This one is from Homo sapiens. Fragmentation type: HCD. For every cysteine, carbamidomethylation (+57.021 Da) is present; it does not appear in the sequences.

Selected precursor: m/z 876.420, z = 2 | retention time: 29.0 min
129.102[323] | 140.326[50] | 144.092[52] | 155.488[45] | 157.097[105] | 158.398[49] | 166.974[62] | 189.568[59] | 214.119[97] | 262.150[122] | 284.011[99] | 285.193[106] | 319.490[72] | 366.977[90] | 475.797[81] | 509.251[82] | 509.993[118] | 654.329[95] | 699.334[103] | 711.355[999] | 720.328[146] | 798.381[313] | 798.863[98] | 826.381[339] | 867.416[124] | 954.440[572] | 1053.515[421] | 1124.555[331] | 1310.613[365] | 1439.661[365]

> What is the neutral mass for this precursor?
The m/z less the proton mass (1.00728), all multiplied by 2, is 1750.825 Da.

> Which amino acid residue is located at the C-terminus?
Arginine, i.e. R.

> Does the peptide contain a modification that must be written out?
Yes, the peptide bears deamidation on N11.

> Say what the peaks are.
* 262.150 = y2
* 654.329 = y6
* 711.355 = y7
* 826.381 = y8
* 954.440 = y9
* 1053.515 = y10
* 1124.555 = y11
* 1310.613 = y13
* 1439.661 = y14
* 720.328 = y14++
* 798.381 = y16++
* 157.097 = b2
* 214.119 = b3
* 699.334 = b8
* 129.102 = a2
* 867.416 = parent-H2O++

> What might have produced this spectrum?
GVGVEGEAVQN[+0.9840]GPASHSR, probability 0.99

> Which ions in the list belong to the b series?
b2, b3 and b8.